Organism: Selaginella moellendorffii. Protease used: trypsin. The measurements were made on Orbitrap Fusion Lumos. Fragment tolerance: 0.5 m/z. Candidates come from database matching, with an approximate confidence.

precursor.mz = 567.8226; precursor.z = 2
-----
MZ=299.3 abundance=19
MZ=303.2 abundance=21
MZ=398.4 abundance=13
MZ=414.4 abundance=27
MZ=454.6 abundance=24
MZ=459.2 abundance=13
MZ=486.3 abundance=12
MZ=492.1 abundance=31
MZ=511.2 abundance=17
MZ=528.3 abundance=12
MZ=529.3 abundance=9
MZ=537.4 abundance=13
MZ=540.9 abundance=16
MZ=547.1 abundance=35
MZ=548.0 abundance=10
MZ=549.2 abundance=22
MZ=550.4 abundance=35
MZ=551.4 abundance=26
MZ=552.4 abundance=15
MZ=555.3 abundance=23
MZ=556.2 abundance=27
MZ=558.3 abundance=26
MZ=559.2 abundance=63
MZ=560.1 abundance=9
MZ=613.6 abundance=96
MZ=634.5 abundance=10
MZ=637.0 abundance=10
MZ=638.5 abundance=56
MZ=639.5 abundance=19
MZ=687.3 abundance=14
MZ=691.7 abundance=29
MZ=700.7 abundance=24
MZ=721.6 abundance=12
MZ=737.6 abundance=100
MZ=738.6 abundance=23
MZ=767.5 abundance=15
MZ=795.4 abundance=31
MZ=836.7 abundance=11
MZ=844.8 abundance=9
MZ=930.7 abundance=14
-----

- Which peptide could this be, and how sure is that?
  LNAVVSHPAAR, almost certain, 99%

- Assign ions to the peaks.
  y4 at 414.4; y5 at 551.4; y6 at 638.5; y7 at 737.6; y8 at 836.7; y9(2+) at 454.6; b3 at 299.3; b4 at 398.4; b7 at 721.6; parent-H2O(2+) at 559.2; y6 isotope at 639.5; y7 isotope at 738.6

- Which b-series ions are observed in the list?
  b3, b4 and b7.

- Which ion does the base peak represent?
  m/z 737.6 corresponds to y7, i.e. the last 7 residues (VSHPAAR), charge 1+.